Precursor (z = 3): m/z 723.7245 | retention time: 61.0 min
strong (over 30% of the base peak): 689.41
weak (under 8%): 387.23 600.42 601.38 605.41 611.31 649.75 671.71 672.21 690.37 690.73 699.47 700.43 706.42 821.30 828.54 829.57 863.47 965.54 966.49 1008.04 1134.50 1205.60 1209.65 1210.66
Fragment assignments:
689.41: y13 2+
605.41: b3
Best candidate: (tmtpro)-GNEVSAVGDAHEVALIQR (probable, 90%)
Explained intensity: 76% | Cleavages seen: 2 of 17 | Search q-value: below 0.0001 | Organism: Streptomyces formicae | Residues whose order the peaks leave open: G1-E3, V4-S5, A6-R18

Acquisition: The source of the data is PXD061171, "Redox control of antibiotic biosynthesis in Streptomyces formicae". Sample source (organism): Streptomyces formicae. The sample: material: whole-cell biomass; medium: SFM agar; time: 5 days growth. Protease for the digest: trypsin. The instrument was Orbitrap Eclipse, and the fragmentation method was CID. MS2 resolution: low (0.5 m/z tolerance).